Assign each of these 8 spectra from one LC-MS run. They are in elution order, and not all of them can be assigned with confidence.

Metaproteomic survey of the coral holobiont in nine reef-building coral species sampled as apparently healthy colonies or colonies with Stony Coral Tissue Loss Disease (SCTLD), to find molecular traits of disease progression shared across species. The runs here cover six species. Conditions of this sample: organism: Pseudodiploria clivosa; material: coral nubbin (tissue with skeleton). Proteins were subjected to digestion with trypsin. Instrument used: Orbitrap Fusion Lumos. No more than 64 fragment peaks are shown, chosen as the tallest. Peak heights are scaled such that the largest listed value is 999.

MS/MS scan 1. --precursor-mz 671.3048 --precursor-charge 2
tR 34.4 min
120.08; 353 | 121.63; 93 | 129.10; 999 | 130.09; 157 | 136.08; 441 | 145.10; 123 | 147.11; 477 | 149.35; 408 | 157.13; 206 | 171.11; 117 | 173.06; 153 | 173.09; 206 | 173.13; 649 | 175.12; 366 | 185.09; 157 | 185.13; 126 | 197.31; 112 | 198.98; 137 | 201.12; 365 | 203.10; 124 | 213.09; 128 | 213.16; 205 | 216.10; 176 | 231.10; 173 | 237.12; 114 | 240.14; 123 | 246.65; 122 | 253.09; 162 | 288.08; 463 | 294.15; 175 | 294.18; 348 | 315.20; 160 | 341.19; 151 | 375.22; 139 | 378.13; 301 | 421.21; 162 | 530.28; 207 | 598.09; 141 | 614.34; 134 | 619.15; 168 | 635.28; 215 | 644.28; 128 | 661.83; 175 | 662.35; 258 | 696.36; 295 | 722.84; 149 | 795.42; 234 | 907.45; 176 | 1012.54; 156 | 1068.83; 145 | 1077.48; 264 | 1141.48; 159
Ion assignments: nothing assigned
Sequence: unassigned

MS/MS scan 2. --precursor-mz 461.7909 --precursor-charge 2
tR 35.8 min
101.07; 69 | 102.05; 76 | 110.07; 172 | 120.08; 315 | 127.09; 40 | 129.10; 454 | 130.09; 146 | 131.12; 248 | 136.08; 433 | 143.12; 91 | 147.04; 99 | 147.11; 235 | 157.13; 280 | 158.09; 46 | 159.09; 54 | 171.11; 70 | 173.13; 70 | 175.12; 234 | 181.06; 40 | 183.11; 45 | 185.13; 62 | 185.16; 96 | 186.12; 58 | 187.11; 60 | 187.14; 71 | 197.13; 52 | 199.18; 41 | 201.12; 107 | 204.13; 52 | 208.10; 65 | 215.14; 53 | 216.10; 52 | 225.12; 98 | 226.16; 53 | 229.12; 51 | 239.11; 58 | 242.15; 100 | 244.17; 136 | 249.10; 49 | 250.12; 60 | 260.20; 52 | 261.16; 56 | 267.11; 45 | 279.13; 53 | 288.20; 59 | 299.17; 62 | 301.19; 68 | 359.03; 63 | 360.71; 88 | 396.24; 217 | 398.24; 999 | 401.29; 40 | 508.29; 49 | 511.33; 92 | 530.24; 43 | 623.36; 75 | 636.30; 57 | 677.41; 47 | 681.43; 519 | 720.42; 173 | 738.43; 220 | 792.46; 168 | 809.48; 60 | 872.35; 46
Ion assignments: y1 +K = 147.11, y2 +P = 244.17, y3 +G = 301.19, y4 +P = 398.24, y5 +I = 511.33, y7 +GL = 681.43, b2 +LQ = 242.15, b3 +G = 299.17, y1-18 = 129.10, y1-17 = 130.09, y2-18 = 226.16, y8-17 = 792.46, b2-17 = 225.12, Q immonium = 101.07
Sequence: LQGLIPGPK [99%]
Formula: C43H75N11O11
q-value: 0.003

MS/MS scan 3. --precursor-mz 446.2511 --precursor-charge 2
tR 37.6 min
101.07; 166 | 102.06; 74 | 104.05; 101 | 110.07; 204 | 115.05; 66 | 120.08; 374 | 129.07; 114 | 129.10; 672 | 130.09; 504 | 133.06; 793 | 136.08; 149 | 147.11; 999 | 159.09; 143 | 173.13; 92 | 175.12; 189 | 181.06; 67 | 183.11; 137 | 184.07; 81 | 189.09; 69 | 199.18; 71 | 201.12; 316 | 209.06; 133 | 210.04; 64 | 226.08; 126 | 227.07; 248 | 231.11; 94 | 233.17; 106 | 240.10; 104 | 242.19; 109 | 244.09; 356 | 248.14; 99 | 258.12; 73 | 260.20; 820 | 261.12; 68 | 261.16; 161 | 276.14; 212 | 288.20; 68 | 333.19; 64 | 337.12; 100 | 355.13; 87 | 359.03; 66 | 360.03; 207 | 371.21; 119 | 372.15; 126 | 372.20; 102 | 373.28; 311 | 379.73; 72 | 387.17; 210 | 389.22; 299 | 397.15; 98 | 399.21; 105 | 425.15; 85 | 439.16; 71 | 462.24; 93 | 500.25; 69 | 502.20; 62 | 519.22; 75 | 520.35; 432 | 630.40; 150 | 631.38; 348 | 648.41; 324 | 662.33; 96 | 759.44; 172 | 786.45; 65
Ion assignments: y1 +K = 147.11, y2 +L = 260.20, y3 +I = 373.28, y4 +F = 520.35, y5 +Q = 648.41, b2 +(ac)-SN = 244.09, b3 +Q = 372.15, b4 +F = 519.22, y1-18 = 129.10, y1-17 = 130.09, y2-18 = 242.19, y5-17 = 631.38, b2-18 = 226.08, b2-17 = 227.07, b3-17 = 355.13, b4-17 = 502.20, a1 = 102.06, FI-28 internal = 233.17, QF-28 internal = 248.14, FI internal = 261.16, QF internal = 276.14, QFI internal = 389.22, Q immonium = 101.07, F immonium = 120.08
Sequence: (ac)-SNQFILK [90%]
Formula: C41H66N10O12
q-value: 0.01

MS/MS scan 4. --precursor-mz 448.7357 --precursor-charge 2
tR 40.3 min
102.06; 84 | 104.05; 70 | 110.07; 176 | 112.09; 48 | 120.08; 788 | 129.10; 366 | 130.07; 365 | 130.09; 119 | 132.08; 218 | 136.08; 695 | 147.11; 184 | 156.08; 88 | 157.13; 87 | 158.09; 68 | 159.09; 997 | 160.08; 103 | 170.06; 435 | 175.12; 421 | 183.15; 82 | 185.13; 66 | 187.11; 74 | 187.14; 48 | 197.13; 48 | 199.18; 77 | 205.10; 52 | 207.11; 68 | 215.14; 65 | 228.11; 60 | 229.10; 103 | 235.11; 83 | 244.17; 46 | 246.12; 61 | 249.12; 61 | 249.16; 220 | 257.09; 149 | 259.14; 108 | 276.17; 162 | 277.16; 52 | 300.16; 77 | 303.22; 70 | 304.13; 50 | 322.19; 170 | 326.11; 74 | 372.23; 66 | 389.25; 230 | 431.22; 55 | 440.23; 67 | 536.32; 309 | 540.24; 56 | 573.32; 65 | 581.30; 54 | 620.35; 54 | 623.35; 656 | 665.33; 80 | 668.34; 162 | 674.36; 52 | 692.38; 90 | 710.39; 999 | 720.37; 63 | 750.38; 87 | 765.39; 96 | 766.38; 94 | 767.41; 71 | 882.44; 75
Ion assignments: y1 +R = 175.12, y2 +T = 276.17, y3 +L = 389.25, y4 +F = 536.32, y5 +S = 623.35, y6 +S = 710.39, y1-17 = 158.09, y2-17 = 259.14, y3-17 = 372.23, y6-18 = 692.38, a2 = 246.12, prec-17^2 = 440.23, LT-28 internal = 187.14, LT-18 internal = 197.13, SF-28 internal = 207.11, LT internal = 215.14, SF internal = 235.11, R-17 immonium = 112.09, F immonium = 120.08, W immonium = 159.09
Sequence: WSSFLTR [98%]
Formula: C42H61N11O11
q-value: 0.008

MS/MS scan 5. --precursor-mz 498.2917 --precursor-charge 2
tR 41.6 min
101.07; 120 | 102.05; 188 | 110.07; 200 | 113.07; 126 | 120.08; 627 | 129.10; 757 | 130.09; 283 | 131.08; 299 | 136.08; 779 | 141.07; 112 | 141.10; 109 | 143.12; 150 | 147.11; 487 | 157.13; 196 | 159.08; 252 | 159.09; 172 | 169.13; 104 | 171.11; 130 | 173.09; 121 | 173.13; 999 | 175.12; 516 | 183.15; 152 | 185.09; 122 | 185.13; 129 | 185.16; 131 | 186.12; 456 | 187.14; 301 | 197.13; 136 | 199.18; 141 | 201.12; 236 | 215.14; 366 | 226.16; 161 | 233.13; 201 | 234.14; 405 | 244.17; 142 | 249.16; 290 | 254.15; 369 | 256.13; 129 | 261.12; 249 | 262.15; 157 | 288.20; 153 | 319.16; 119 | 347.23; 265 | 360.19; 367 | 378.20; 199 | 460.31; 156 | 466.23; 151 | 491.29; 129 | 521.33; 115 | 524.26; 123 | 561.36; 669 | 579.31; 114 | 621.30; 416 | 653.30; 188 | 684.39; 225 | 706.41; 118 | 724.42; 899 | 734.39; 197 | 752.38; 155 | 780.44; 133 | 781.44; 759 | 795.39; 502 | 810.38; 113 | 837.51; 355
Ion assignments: y1 +K = 147.11, y2 +S = 234.14, y3 +I = 347.23, y4 +L = 460.31, y5 +T = 561.36, y6 +Y = 724.42, y7 +L = 837.51, b2 +GT = 159.08, y1-18 = 129.10, y1-17 = 130.09, y6-18 = 706.41, b2-18 = 141.07, b3-18 = 254.15, a2 = 131.08, a3 = 244.17, TLY-18 internal = 360.19, TLY internal = 378.20, LYTL internal = 491.29, Y immonium = 136.08
Sequence: GTLYTLISK [98%]
Formula: C46H78N10O14
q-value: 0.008

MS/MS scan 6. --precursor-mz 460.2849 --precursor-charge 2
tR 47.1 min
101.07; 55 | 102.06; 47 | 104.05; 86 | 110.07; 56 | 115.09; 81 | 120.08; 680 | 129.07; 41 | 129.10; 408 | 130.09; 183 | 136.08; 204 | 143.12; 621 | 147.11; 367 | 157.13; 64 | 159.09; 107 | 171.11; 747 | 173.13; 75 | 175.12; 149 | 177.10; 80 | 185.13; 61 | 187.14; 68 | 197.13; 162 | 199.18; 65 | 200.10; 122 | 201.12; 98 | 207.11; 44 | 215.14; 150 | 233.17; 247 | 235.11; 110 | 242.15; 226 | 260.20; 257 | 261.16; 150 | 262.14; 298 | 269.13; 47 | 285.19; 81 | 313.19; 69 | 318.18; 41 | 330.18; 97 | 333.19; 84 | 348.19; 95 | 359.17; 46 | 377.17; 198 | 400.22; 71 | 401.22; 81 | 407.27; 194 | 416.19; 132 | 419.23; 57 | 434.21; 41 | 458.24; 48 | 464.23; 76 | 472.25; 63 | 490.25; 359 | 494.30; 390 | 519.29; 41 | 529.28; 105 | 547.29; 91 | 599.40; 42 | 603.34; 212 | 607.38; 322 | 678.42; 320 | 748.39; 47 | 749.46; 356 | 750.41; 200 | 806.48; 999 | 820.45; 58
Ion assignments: y1 +K = 147.11, y2 +L = 260.20, y4 +FS = 494.30, y5 +L = 607.38, y6 +A = 678.42, y7 +A = 749.46, b2 +GL = 171.11, b3 +A = 242.15, b4 +A = 313.19, y1-18 = 129.10, y1-17 = 130.09, a2 = 143.12, a4 = 285.19, LA-28 internal = 157.13, SL-28 internal = 173.13, LA internal = 185.13, SL internal = 201.12, FS-28 internal = 207.11, LF-28 internal = 233.17, FS internal = 235.11, LF internal = 261.16, LFS-18 internal = 330.18, LFS internal = 348.19, ALFS internal = 419.23, F immonium = 120.08
Sequence: GLAALFSLK [90%]
Formula: C44H74N10O11
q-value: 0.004

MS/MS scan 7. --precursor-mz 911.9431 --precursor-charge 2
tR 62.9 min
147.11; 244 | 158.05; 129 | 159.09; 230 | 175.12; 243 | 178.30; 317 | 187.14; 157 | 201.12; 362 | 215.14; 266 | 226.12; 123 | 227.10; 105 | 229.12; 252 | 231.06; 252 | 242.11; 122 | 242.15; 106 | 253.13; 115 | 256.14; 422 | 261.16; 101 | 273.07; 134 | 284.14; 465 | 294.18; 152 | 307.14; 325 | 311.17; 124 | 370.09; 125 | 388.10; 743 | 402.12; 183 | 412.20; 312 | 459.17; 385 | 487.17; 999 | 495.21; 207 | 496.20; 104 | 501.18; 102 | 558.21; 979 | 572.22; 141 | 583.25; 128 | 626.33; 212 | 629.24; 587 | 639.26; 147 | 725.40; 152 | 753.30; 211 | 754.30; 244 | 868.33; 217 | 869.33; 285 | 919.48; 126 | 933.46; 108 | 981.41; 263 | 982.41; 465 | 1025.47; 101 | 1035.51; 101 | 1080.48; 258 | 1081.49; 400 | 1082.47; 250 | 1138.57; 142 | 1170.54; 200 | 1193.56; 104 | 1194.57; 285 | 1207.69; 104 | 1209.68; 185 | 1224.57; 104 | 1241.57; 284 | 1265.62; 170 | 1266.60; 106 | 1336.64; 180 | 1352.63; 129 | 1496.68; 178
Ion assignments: y1 +K = 147.11, y2 +F = 294.18, y5 +ANF = 626.33, y6 +V = 725.40, y10 = 1170.54, y11 +A = 1241.57, W immonium = 159.09
Sequence: GLPWQASDQDVANFFK [80%]; or something unlisted [20%]

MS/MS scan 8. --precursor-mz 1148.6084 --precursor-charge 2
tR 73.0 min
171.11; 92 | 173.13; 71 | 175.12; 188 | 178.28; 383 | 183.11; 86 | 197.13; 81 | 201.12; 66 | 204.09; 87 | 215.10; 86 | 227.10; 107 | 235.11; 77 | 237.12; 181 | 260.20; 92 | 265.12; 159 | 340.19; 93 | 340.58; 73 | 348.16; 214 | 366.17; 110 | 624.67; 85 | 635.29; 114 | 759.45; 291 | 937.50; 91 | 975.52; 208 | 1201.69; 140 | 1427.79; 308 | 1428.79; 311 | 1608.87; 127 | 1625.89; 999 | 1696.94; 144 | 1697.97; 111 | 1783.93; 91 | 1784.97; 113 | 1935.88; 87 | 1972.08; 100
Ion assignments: y1 +R = 175.12, y6 = 759.45, y8 +TD = 975.52, y10 +LL = 1201.69, y12 +PE = 1427.79, y14 +PT = 1625.89, y15 +A = 1696.94, y16 +S = 1783.93, b2 +TY = 265.12, b3 +T = 366.17, y14-17 = 1608.87, b3-18 = 348.16, a2 = 237.12, PE internal = 227.10, FS internal = 235.11, y12+i = 1428.79
Sequence: TYTFSAPTPELLTDWVSVLR [90%]
Formula: C107H162N24O32
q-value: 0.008